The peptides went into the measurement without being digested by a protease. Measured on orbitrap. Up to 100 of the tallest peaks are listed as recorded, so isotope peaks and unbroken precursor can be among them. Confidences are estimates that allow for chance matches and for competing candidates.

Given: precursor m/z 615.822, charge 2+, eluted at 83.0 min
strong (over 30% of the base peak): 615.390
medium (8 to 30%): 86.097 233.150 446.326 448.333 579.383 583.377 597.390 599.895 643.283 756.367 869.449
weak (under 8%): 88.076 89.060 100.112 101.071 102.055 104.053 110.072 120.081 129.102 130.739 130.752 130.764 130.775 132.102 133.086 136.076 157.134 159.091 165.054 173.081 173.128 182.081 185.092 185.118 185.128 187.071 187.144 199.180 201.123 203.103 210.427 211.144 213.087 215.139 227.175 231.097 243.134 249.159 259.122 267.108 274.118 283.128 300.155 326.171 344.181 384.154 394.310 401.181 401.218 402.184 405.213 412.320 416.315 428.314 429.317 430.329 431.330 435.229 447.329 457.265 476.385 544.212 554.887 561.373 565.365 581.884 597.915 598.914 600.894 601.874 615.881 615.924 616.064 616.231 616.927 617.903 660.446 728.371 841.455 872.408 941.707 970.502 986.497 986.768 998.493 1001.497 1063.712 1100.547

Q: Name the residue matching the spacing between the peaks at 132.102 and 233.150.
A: Delta = 101.048; match: threonine (T) (residue mass 101.048).

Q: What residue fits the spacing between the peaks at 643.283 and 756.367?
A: Spacing 113.084 -> leucine or isoleucine (L/I), residue mass 113.084.

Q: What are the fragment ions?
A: 86.097 (imm(L/I)), 102.055 (imm(E)), 110.072 (imm(H)), 132.102 (y1), 136.076 (imm(Y)), 215.139 (y2-H2O), 233.150 (y2), 267.108 (b2), 344.181 (y3-H2O), 435.229 (b7 2+), 457.265 (y4-H2O), 544.212 (b4), 643.283 (b5), 728.371 (a6), 756.367 (b6), 841.455 (a7), 869.449 (b7), 970.502 (a8), 998.493 (b8)

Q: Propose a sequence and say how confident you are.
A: HEYNVLLETL
Confidence: almost certain, 99%
Other candidates: none

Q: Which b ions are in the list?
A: b2, b4, b5, b6, b7 and b8.

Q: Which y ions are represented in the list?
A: y1 and y2.